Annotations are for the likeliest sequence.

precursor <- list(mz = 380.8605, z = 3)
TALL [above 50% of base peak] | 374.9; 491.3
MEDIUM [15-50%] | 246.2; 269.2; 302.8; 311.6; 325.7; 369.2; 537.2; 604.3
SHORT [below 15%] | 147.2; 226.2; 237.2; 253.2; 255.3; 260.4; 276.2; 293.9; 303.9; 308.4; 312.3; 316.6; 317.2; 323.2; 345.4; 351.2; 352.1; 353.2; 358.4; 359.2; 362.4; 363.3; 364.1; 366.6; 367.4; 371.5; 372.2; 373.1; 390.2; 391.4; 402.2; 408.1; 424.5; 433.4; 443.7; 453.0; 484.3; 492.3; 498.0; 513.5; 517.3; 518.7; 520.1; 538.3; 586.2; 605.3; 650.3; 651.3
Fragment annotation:
| m/z | ion |
|---|---|
| 374.9 | prec-H2O+++ |
| 491.3 | y4 |
| 325.7 | b6++ |
| 269.2 | b5++ |
| 302.8 | y5++ |
| 537.2 | b5 |
| 604.3 | y5 |
| 246.2 | y4++ |
| 492.3 | y4 isotope |
| 390.2 | y3 |
| 650.3 | b6 |
| 372.2 | y3-H2O |
| 538.3 | b5 isotope |
| 605.3 | y5 isotope |
| 237.2 | b2 |
| 498.0 | b9++ |
| 323.2 | a3 |
| 351.2 | b3 |
| 276.2 | y2 |
| 391.4 | y3 isotope |
| 373.1 | y3-H2O isotope |
| 651.3 | b6 isotope |
Peptide call: VHNGEITNEK
How sure: very high
Mods: none | Molecular formula: C47H77N15O18 | Monoisotopic mass: 1139.5571 Da | Error: +2.2 ppm | Bonds covered: 7 of 9 | Protein match: Glucose-6-phosphate isomerase (pgi, A0A1M5WR47) | Position in protein: 134-143 | Neutral mass: 1139.560 Da | Order not fixed by the main ion series: V1-H2, G4-E5

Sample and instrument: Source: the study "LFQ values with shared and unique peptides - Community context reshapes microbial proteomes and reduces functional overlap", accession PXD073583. The digestion used trypsin. Frag. method: CID. Fragment masses are of low resolution, good to about 0.5 m/z.